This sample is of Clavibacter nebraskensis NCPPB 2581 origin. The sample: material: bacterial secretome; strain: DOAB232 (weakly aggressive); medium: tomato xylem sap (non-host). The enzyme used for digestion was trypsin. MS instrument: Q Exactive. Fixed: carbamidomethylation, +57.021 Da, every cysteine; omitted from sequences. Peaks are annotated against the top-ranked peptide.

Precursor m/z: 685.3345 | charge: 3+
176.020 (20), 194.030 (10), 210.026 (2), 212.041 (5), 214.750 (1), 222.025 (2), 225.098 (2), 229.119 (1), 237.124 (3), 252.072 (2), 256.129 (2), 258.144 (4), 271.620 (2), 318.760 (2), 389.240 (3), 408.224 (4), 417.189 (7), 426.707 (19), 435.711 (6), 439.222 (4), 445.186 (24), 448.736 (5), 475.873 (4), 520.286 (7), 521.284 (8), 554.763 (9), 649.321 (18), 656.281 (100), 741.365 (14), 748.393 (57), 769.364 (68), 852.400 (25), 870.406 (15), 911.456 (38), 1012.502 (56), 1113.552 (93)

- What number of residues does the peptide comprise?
  The peptide has 19 residues.

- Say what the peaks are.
  656.281 b7, 1113.552 y9, 769.364 b8, 748.393 y6, 1012.502 y8, 911.456 y7, 852.400 b9-18, 445.186 b4, 426.707 b9-18^2, 649.321 y5, 870.406 b9, 741.365 a8, 520.286 y4, 417.189 a4, 435.711 b9^2, 258.144 y2-18, 389.240 y3, 225.098 b2, 271.620 b5^2, 229.119 internal VE

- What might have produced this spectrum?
  HSGYPGGLTATTYVEMLEK [99%]

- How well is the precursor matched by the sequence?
  Theoretical m/z 685.3348; mass error -0.5 ppm.

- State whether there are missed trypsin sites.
  Missed sites: 0.

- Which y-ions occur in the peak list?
  y3, y4, y5, y6, y7, y8 and y9.